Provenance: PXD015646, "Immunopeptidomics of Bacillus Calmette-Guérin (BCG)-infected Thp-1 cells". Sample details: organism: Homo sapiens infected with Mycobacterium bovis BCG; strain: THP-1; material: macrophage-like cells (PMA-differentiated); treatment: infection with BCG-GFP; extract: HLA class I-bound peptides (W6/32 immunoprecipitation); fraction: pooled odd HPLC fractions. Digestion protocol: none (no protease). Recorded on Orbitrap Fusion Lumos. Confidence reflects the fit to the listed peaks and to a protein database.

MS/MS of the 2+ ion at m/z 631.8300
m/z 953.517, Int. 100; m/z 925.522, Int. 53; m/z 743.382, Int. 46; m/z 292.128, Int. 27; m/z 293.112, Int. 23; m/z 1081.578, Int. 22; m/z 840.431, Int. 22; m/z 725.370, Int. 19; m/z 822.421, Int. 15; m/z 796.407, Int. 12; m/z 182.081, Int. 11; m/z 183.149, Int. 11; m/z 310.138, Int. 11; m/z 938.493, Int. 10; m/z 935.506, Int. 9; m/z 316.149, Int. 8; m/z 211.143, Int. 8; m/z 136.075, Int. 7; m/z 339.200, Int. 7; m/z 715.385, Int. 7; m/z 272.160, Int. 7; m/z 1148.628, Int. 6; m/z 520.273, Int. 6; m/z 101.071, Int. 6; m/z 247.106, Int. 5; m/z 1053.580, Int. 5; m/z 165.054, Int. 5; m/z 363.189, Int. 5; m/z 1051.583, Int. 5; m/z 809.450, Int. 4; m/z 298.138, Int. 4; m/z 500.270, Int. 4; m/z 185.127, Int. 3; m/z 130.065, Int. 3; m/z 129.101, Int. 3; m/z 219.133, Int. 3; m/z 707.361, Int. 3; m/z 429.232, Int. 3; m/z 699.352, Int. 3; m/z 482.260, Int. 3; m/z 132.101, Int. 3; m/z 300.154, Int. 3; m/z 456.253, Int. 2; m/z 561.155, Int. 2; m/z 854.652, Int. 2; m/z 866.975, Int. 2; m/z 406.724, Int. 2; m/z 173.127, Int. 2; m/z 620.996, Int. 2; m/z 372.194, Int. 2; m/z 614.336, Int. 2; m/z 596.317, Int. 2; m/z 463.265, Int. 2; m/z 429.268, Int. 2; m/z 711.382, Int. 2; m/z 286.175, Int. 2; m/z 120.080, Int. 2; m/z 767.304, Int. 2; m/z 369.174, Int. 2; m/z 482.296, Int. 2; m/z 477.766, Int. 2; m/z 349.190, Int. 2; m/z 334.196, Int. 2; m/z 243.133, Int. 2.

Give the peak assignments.
Imm-Q at 101.071; Imm-Y at 136.075; y1+ at 182.081; int(PI-CO) at 183.149; int(PI) at 211.143; a3+ at 272.160; y2-H2O+ at 292.128; y2-NH3+ at 293.112; b3+ at 300.154; y2+ at 310.138; int(PIQ) at 339.200; b6-H2O++ at 363.189; b6++ at 372.194; b4+ at 456.253; y7++ at 482.260; y4+ at 520.273; a6+ at 715.385; b6-H2O+ at 725.370; b6+ at 743.382; b7-H2O+ at 822.421; b7+ at 840.431; a8+ at 925.522; b8-H2O+ at 935.506; b8+ at 953.517; a9+ at 1053.580; b9+ at 1081.578

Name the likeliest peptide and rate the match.
EGIRWTPIQY
Posterior probability: 99%
Alternative assignments: nothing close

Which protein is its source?
Unconventional myosin-If (MYO1F, O00160, Homo sapiens), residues 429 to 438.

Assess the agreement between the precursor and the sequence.
theoretical_mz=631.8300; error=-0.1 ppm.

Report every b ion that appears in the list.
b3, b4, b6, b7, b8 and b9.

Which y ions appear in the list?
y1, y2, y4 and y7.